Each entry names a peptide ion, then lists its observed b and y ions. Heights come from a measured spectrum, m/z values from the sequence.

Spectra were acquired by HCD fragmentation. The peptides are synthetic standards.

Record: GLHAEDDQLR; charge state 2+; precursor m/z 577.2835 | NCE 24
171.1128 2 "b2"
175.1190 3 "y1"
308.1717 27 "b3"
379.2088 12 "b4"
416.2616 7 "y3"
490.2276 1 "b9²⁺"
492.2307 100 "y8²⁺"
508.2514 5 "b5"
531.2885 6 "y4"
548.7727 2 "y9²⁺"
623.2784 5 "b6"
646.3155 8 "y5"
738.3053 4 "b7"
775.3581 15 "y6"
846.3952 24 "y7"
979.4479 2 "b9"
983.4541 3 "y8"

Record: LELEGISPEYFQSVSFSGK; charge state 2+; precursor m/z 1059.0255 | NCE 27
147.1128 4 "y1"
204.1343 6 "y2"
243.1339 71 "b2"
291.1663 20 "y3"
356.2180 27 "b3"
438.2347 10 "y4"
485.2606 20 "b4"
525.2667 48 "y5"
542.2820 50 "b5"
624.3351 9 "y6"
655.3661 27 "b6"
688.3301 11 "y12²⁺"
711.3672 22 "y7"
731.8461 8 "y13²⁺"
742.3981 17 "b7"
839.4258 21 "y8"
881.4202 5 "y16²⁺"
937.9622 5 "y17²⁺"
968.4935 3 "b9"
986.4942 19 "y9"
1131.5569 3 "b10"
1149.5575 12 "y10"
1278.6001 6 "y11"
1278.6252 6 "b11"
1375.6528 97 "y12"
1462.6849 100 "y13"
1575.7689 9 "y14"
1632.7904 20 "y15"
1679.8163 16 "b15"
1761.8330 3 "y16"

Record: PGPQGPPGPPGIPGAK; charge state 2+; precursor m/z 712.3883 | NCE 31
147.1128 11 "y1"
155.0815 15 "b2"
218.1499 4 "y2"
252.1343 3 "b3"
275.1714 5 "y3"
372.2242 100 "y4"
380.1928 15 "b4"
437.2143 9 "b5"
494.2847 9 "y11²⁺"
534.2671 4 "b6"
635.3511 17 "y14²⁺"
663.8619 10 "y15²⁺"
688.3413 7 "b8"
736.4352 9 "y8"
785.3940 4 "b9"
793.4567 6 "y9"
890.5094 10 "y10"
939.4683 8 "b11"
987.5622 16 "y11"
1044.5836 15 "y12"
1052.5524 27 "b12"

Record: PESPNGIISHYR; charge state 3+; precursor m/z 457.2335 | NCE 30
175.1190 16 "y1"
227.1026 25 "b2"
238.1242 7 "y3²⁺"
281.6403 12 "y4²⁺"
314.1347 16 "b3"
338.1823 29 "y2"
394.7243 2 "y6²⁺"
411.1874 2 "b4"
423.2350 4 "y7²⁺"
475.2412 21 "y3"
480.2565 22 "y8²⁺"
528.7829 26 "y9²⁺"
562.2732 97 "y4"
572.2989 18 "y10²⁺"
582.2518 40 "b6"
636.8202 2 "y11²⁺"
675.3573 100 "y5"
695.3359 15 "b7"
788.4413 7 "y6"
845.4628 20 "y7"
959.5057 12 "y8"

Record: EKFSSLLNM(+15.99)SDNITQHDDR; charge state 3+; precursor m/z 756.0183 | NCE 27
175.1190 24 "y1"
258.1448 17 "b2"
271.6195 9 "y4²⁺"
290.1423 54 "b5²⁺"
290.1459 54 "y2"
386.1726 17 "y6²⁺"
405.1729 12 "y3"
405.2133 36 "b3"
442.7147 6 "y7²⁺"
492.2453 10 "b4"
499.7361 17 "y8²⁺"
542.2318 47 "y4"
557.2496 11 "y9²⁺"
579.2773 5 "b5"
600.7656 6 "y10²⁺"
670.2903 38 "y5"
674.2833 11 "y11²⁺"
692.3614 12 "b6"
731.3048 45 "y12²⁺"
748.3585 4 "b13²⁺"
771.3380 100 "y6"
787.8468 46 "y13²⁺"
805.4454 12 "b7"
844.3889 23 "y14²⁺"
884.4221 21 "y7"
887.9048 39 "y15²⁺"
919.4883 4 "b8"
931.4209 64 "y16²⁺"
988.9545 13 "b17²⁺"
998.4650 28 "y8"
1004.9551 88 "y17²⁺"
1113.4919 15 "y9"
1200.5239 24 "y10"
1268.5828 9 "b11"
1347.5593 6 "y11"
1382.6256 6 "b12"
1461.6023 12 "y12"
1574.6864 3 "y13"

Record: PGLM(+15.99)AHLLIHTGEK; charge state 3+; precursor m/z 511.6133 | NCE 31
147.1128 48 "y1"
155.0815 28 "b2"
312.1521 63 "b6²⁺"
368.6942 45 "b7²⁺"
425.2362 33 "b8²⁺"
434.2245 32 "y4"
550.3077 11 "b10²⁺"
571.2834 47 "y5"
623.2970 60 "b6"
684.3675 68 "y6"
693.8635 14 "b13²⁺"
718.3900 100 "y13²⁺"
797.4516 68 "y7"
910.5356 26 "y8"